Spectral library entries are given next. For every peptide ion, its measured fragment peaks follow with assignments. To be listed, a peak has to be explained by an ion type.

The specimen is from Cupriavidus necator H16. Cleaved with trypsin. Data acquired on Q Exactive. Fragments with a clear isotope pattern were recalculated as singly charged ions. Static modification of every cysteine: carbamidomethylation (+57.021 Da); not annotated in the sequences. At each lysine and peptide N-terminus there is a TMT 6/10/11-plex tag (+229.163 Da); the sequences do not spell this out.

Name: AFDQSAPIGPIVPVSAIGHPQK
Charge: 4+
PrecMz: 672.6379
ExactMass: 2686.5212
peaks:
  101.072: 84  # imm Q
  110.072: 408  # imm H
  120.082: 336  # imm F
  230.172: 829  # whole tag
  268.167: 357  # int. PIG
  284.162: 60  # int. PVS
  301.211: 147  # b1
  355.200: 89  # int. PVSA
  367.237: 76  # int. GPIV
  376.278: 595  # y1
  448.280: 91  # b2
  504.338: 72  # y2
  563.305: 304  # b3
  601.391: 743  # y3
  691.362: 198  # b4
  750.398: 81  # a5
  760.386: 451  # b5-H2O
  778.397: 341  # b5
  795.473: 134  # y5
  821.438: 122  # a6
  831.424: 167  # b6-H2O
  849.433: 488  # b6
  1066.627: 199  # y8
  1116.594: 66  # b9
  1165.696: 77  # y9
  1262.749: 999  # y10
  1361.818: 144  # y11
  1628.974: 69  # y14
How sure: secure